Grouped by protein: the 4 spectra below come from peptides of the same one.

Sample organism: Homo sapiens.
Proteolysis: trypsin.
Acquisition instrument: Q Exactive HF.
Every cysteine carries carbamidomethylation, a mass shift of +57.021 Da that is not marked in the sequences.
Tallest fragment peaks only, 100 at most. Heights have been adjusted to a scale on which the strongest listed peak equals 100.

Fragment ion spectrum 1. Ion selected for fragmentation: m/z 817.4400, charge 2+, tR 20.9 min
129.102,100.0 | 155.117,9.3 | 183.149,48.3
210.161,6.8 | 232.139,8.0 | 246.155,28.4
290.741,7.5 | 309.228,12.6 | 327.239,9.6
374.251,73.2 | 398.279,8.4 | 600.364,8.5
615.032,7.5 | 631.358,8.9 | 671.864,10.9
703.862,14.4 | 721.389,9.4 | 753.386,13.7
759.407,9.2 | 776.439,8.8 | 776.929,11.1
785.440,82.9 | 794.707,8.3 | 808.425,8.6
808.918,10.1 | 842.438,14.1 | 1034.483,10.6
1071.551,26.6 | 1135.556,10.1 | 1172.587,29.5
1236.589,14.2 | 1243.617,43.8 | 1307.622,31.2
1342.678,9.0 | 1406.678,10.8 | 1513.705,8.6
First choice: KVVATTQM[+15.9949]QAADARK
Reliability: 0.99
What each peak is: y(1)-H2O = 129.102; b(2)-H2O = 210.161; b(3)-H2O = 309.228; b(3) = 327.239; y(3) = 374.251; b(4) = 398.279; b(6) = 600.364; y(6) = 631.358; y(13)^2 = 703.862; y(14)-CH4SO^2 = 721.389; y(14)^2 = 753.386; y(7) = 759.407; parent-CH4SO^2 = 785.440; parent-H2O^2 = 808.425; parent-NH3^2 = 808.918; y(10)-CH4SO = 1071.551; y(10) = 1135.556; y(11) = 1236.589; b(12)-NH3 = 1243.617; y(12) = 1307.622; y(13) = 1406.678

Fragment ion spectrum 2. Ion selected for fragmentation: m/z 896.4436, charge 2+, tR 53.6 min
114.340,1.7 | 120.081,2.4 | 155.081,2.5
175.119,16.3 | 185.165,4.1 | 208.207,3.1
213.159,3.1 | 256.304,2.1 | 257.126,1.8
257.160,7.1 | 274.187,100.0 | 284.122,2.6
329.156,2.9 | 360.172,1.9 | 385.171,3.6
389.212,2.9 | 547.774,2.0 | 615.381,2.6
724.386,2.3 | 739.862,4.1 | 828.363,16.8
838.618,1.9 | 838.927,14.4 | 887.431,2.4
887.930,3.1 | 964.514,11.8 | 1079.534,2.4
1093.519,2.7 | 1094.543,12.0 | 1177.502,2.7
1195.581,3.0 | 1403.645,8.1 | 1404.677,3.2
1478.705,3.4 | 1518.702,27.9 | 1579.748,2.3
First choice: DGRQQQDYWLIDVR
Reliability: 0.99
What each peak is: y(1) = 175.119; internal QQ = 257.126; y(2)-NH3 = 257.160; y(2) = 274.187; b(3) = 329.156; y(3) = 389.212; y(5) = 615.381; b(7) = 828.363; y(13)^2 = 838.927; parent-H2O^2 = 887.431; parent-NH3^2 = 887.930; y(7) = 964.514; y(8) = 1079.534; b(9) = 1177.502; b(11) = 1403.645; b(12) = 1518.702

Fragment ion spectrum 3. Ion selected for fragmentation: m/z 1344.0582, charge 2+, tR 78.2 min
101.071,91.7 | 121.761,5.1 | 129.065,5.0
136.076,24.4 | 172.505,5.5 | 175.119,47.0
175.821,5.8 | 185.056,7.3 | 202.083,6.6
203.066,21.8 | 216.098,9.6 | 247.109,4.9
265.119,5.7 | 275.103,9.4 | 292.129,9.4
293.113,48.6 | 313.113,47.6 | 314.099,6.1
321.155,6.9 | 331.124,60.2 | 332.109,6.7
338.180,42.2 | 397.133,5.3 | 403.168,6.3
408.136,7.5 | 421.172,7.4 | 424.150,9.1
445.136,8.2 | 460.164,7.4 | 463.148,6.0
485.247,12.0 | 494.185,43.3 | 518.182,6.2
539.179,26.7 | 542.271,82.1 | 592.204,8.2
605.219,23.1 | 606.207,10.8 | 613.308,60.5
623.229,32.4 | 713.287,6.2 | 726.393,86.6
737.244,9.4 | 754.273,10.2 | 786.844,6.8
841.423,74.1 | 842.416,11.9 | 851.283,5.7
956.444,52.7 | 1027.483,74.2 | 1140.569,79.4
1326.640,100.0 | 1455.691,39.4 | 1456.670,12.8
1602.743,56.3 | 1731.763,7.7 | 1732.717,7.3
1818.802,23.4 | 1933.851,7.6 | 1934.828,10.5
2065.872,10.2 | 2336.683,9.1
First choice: DSQYEMDSEFEGELADDLAGFYR
Reliability: 0.99
What each peak is: Q immonium = 101.071; internal AG = 129.065; Y immonium = 136.076; y(1) = 175.119; b(2)-H2O = 185.056; b(2) = 203.066; internal SQ = 216.098; internal YE-CO = 265.119; internal YE-H2O = 275.103; internal QY = 292.129; internal YE = 293.113; b(3)-H2O = 313.113; b(3)-NH3 = 314.099; y(2)-NH3 = 321.155; b(3) = 331.124; internal DSE = 332.109; y(2) = 338.180; internal QYE = 421.172; internal YEM = 424.150; internal EMDS = 463.148; y(3) = 485.247; b(4) = 494.185; internal YEMD = 539.179; y(4) = 542.271; b(5)-H2O = 605.219; b(5)-NH3 = 606.207; y(5) = 613.308; b(5) = 623.229; y(6) = 726.393; b(6)-NH3 = 737.244; b(6) = 754.273; y(7) = 841.423; b(7)-H2O = 851.283; y(8) = 956.444; y(9) = 1027.483; y(10) = 1140.569; y(12) = 1326.640; y(13) = 1455.691; y(14) = 1602.743; y(15) = 1731.763; y(16) = 1818.802; y(17) = 1933.851

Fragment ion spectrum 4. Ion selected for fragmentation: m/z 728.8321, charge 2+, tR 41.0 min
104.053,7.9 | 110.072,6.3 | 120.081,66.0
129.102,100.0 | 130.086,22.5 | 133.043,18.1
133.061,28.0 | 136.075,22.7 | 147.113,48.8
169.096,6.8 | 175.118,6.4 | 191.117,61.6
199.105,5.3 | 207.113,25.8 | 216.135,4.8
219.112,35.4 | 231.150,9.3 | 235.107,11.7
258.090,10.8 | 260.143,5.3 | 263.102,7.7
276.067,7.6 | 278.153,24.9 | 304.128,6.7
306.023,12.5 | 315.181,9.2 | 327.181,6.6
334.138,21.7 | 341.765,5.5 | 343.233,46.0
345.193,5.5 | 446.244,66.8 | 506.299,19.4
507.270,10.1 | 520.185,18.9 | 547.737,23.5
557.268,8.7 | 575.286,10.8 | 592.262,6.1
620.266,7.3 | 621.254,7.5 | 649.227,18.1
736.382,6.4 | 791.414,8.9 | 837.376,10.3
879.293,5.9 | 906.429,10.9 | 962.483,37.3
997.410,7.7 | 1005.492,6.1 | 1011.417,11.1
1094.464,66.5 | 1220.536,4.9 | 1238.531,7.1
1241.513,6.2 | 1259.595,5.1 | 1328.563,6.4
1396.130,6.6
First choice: KSFPCFDEPAMK
Reliability: 0.99
What each peak is: M immonium = 104.053; F immonium = 120.081; y(1)-H2O = 129.102; y(1)-NH3 = 130.086; C(cam) immonium = 133.043; y(1) = 147.113; b(2)-NH3 = 199.105; b(2) = 216.135; y(2)-H2O = 260.143; y(2) = 278.153; b(3)-H2O = 345.193; y(4) = 446.244; internal PCFD = 520.185; y(9)^2 = 547.737; y(5)-H2O = 557.268; y(5) = 575.286; internal PCFDE = 649.227; y(7) = 837.376; y(8) = 997.410; b(8) = 1011.417; y(9) = 1094.464; y(11) = 1328.563

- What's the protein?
  Aminopeptidase N (ANPEP, P15144).

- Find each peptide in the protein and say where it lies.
  DSQYEMDSEFEGELADDLAGFYR (173-195), KVVATTQMQAADARK (205-219), KSFPCFDEPAMK (219-230), DGRQQQDYWLIDVR (593-606).

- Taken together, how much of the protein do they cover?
  Together they cover 63 out of 967 residues (7%).